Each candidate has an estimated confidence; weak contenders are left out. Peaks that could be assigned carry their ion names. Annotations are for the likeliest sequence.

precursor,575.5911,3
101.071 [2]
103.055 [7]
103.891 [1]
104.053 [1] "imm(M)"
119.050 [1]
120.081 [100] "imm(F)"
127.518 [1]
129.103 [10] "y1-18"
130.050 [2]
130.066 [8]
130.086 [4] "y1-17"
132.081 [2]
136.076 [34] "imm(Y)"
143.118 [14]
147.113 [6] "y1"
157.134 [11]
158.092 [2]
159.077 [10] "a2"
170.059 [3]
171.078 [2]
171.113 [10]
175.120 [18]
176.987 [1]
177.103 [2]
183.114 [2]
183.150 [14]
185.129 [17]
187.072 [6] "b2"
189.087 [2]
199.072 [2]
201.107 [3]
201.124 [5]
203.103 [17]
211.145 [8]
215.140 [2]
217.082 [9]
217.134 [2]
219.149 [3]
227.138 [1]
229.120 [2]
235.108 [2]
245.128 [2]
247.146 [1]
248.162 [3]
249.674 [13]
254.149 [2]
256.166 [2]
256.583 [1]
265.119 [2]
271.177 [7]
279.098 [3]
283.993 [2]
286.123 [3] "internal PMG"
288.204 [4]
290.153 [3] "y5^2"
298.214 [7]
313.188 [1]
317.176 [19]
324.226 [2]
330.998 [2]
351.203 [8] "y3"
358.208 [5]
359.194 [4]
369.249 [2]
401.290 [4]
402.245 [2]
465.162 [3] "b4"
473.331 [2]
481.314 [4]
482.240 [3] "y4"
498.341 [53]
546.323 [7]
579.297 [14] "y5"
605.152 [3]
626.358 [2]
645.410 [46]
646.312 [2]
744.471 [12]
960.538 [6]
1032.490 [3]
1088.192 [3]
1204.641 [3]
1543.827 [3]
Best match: DAYDIEYEFPMGFK - 90%
Modified residues: none
Chemical formula: C81H109N15O25S
Mass error: +4.3 ppm
Measured neutral mass: 1723.751 Da
Probable co-eluting peptide: LAIASTGFSEVFPIIR, charge 3, m/z 574.33; its peaks: 175.120 [y1], 185.129 [b2], 288.204 [y2], 298.214 [b3], 369.249 [b4], 401.290 [y3], 498.341 [y4], 645.410 [y5]

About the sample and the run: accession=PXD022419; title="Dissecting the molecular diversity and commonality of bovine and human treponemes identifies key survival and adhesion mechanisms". Digestion was done with trypsin. MS/MS acquired on Q Exactive.